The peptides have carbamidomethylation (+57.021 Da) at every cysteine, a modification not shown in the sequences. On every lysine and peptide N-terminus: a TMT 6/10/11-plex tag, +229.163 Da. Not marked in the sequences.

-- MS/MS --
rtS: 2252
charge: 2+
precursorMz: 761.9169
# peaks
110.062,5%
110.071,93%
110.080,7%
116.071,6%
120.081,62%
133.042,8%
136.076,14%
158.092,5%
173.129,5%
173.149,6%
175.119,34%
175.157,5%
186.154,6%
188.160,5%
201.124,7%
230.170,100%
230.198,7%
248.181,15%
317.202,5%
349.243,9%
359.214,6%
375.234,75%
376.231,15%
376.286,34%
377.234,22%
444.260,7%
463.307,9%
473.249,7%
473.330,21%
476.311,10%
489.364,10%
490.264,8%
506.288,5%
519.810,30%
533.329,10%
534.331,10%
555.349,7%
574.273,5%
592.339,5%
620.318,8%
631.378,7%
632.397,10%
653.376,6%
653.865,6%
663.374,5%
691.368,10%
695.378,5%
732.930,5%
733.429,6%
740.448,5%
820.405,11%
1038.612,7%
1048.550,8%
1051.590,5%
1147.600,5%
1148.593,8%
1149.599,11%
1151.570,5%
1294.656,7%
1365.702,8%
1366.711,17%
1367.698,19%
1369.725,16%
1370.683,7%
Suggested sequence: FVGVQLCN(deam)SLR
Confidence: 99%
Molecular formula: C64[13C]4H112N17[15N]O19S
Precursor error: +1.1 ppm
Protein's organism: Homo sapiens
Observed mass: 1521.819 Da
Peaks accounted for: 120.081 [immonium F], 133.042 [immonium C(cam)], 158.092 [y1-NH3], 175.119 [y1], 230.170 [cleaved tag], 349.243 [a1], 375.234 [y3], 377.234 [b1], 476.311 [b2], 490.264 [y4], 533.329 [b3], 632.397 [b4], 1148.593 [b8]

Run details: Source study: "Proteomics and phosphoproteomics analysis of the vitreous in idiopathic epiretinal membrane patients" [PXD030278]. Biological source: Homo sapiens. Sample details: material: vitreous humor. The peptides come from proteins digested with trypsin. Instrument used: Orbitrap Exploris 480. Fragmentation used: HCD.